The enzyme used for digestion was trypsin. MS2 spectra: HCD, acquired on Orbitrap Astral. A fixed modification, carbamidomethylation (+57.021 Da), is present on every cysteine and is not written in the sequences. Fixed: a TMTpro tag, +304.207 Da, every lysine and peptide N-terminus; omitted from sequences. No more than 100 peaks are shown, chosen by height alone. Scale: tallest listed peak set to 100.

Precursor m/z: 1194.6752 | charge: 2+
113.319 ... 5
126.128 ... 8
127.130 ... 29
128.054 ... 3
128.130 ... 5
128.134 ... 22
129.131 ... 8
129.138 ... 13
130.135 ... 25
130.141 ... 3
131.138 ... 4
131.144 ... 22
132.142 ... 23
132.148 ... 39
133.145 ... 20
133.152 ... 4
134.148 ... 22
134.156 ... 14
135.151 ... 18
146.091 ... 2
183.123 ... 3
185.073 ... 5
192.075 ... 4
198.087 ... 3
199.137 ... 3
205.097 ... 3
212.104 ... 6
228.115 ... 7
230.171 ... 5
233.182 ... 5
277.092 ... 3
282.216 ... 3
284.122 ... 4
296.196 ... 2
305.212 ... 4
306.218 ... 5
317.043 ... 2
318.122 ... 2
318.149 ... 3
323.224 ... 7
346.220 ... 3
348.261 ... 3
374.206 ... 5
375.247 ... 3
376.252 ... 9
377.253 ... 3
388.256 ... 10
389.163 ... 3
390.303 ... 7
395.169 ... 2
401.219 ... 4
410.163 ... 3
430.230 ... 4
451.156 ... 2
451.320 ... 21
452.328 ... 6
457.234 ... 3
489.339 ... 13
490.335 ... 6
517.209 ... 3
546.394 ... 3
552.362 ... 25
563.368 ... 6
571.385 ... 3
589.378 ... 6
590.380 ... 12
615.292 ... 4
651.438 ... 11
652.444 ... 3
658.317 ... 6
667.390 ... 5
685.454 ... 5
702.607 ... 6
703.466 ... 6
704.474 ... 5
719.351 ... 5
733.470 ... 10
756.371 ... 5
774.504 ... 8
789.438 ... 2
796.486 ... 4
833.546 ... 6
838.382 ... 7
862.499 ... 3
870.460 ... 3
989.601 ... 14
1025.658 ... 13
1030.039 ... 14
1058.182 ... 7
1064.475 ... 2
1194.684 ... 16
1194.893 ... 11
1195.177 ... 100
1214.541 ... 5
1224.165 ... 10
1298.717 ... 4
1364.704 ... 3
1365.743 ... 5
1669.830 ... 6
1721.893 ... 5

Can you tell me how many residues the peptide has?
Length: 16 residues.

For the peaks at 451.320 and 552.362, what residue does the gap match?
Here the gap is 101.042, a match for threonine (T) with its residue mass of 101.048.

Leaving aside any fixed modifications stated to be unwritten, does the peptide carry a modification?
Negative.

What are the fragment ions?
451.320 y1 +K; 552.362 y2 +T; 651.438 y3 +V; 1298.717 y8; 376.252 b1 +A; 489.339 b2 +I; 590.380 b3 +T; 703.466 b4 +I; 774.504 b5 +A; 989.601 b7 +SQ; 1364.704 b10 +TNC; 796.486 y4-H2O; 685.454 b4-H2O; 348.261 a1; 1194.684 p++; 374.206 PLY internal; 305.212 whole tag; 126.128 tag reporter; 127.130 tag reporter; 128.130 tag reporter; 128.134 tag reporter; 129.131 tag reporter; 129.138 tag reporter; 130.135 tag reporter; 130.141 tag reporter; 131.138 tag reporter; 131.144 tag reporter; 132.142 tag reporter; 132.148 tag reporter; 133.145 tag reporter; 133.152 tag reporter; 134.148 tag reporter; 134.156 tag reporter; 135.151 tag reporter; 377.253 b1 isotope; 652.444 y3 isotope; 704.474 b4 isotope

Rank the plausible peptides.
AITIASQTNCPLYVTK
Reliability: 99%
Runners-up: nothing close

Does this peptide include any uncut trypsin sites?
Zero.

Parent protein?
Dihydropyrimidinase-related protein 3 (DPYSL3, Q14195), residues 239 to 254.